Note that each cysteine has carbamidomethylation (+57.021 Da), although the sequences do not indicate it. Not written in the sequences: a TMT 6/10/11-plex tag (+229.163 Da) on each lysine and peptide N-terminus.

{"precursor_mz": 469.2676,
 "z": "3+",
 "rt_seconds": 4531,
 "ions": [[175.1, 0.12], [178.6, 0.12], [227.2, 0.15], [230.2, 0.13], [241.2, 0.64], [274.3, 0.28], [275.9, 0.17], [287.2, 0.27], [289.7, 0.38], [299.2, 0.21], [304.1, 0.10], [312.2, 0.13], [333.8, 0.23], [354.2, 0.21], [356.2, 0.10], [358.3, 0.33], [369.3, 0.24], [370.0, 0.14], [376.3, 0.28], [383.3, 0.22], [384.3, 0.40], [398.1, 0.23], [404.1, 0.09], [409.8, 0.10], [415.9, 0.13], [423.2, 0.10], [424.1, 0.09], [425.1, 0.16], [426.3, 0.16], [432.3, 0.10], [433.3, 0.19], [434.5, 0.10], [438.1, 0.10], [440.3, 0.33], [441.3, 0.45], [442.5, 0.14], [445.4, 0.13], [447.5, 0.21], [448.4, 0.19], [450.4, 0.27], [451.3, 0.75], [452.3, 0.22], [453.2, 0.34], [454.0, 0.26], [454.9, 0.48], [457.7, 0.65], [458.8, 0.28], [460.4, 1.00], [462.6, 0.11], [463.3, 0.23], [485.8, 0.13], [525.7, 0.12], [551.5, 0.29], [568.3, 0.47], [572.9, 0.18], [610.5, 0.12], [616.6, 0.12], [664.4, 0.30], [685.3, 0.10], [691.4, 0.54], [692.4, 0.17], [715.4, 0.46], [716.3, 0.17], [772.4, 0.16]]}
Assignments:
- y1 +R, 175.1
- y2 +H, 312.2
- y3 +Q, 440.3
- y4 +Q, 568.3
- y5 +F, 715.4
- y5 2+, 358.3
- b1 +G, 287.2
- b2 +P, 384.3
- b5 +PPL, 691.4
- b9 2+, 616.6
- y3-NH3, 423.2
- a3, 453.2
- b5 13C, 692.4
- y5 13C, 716.3
Best hit: GPPPLFQQHR (very high)
Formula: C62[13C]4H101N18[15N]O15 | Theoretical neutral mass: 1404.7829 Da | Matched intensity: 25% | Backbone bonds with an ion: 7 of 9 | Organism: Mus musculus | Order taken from the database: P3-L5

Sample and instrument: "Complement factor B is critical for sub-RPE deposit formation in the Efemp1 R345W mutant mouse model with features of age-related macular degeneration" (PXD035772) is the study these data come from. In terms of species, the sample is from Mus musculus. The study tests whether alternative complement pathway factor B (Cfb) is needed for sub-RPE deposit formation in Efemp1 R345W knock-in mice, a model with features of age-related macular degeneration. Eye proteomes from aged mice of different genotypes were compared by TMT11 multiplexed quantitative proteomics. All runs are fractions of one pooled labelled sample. Digestion of the proteins employed trypsin. Instrument used: Orbitrap Fusion Lumos. Fragmentation used: CID. MS2 resolution: low (0.5 m/z tolerance).